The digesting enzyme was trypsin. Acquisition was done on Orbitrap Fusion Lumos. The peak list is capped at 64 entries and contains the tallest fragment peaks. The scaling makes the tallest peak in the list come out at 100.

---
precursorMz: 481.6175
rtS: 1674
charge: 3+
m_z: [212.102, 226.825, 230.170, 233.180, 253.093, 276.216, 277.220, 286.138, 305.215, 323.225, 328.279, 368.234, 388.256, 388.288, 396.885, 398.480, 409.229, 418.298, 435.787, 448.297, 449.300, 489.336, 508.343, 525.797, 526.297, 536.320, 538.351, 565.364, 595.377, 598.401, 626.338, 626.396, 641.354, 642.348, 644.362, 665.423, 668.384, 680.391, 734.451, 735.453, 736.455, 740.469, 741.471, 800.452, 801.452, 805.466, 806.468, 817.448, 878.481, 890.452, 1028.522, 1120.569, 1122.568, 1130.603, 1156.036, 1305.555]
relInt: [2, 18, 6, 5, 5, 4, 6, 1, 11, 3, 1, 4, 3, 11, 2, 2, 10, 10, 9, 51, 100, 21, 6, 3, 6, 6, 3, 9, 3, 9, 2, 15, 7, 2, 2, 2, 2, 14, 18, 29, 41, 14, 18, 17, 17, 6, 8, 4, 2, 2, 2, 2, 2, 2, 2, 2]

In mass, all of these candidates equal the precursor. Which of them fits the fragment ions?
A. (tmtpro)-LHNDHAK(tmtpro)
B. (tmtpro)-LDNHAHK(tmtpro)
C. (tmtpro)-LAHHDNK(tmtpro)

C, which is (tmtpro)-LAHHDNK(tmtpro). Ion types: b and y; matched: 1 for A, 1 for B and 8 for C.

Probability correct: 95%
Matched peaks: b2 at 489.336, b3 at 626.396, y3 at 680.391, intact tag at 305.215, y4²⁺ at 409.229, b1 at 418.298, y2 at 565.364, a3 at 598.401, y4 at 817.448, b5 at 878.481